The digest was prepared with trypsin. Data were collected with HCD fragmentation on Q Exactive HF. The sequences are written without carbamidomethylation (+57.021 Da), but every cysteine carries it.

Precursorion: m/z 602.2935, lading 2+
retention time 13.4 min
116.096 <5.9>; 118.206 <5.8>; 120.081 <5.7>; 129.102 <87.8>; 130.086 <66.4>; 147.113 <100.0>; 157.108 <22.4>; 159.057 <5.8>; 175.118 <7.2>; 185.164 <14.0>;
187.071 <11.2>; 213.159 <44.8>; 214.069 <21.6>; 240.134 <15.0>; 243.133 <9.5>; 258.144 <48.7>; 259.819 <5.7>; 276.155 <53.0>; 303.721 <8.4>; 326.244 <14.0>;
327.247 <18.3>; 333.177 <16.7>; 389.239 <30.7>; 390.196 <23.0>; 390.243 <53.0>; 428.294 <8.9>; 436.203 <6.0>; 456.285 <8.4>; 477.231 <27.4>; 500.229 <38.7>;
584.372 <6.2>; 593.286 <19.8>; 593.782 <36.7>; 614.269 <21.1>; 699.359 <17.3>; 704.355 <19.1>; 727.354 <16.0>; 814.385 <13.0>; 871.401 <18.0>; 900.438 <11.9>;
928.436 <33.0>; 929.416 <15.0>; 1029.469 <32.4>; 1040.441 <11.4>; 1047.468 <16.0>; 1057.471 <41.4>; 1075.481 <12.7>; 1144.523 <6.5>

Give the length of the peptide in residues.
It contains 11 residues.

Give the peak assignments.
147.113: y1 +K
276.155: y2 +E
333.177: y3 +G
390.196: y4 +G
477.231: y5 +S
704.355: y7 +NL
1047.468: y10 +PMD
500.229: b4
614.269: b5 +N
727.354: b6 +L
814.385: b7 +S
871.401: b8 +G
436.203: b8(2+)
928.436: b9 +G
1057.471: b10 +E
129.102: y1-H2O
130.086: y1-NH3
258.144: y2-H2O
1029.469: y10-H2O
1040.441: b10-NH3
699.359: a6
900.438: a9
593.286: parent-H2O(2+)
593.782: parent-NH3(2+)
187.071: internal GE

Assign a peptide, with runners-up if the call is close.
#1 RPMDNLSGGEK | 99%

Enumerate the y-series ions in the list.
y1, y2, y3, y4, y5, y7 and y10.

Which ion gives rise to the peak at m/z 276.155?
The ion observed at m/z 276.155 is y2. It represents the last 2 residues (EK), charge 1+.

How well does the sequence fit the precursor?
From the calculated m/z, 602.2930, an error of +0.9 ppm follows.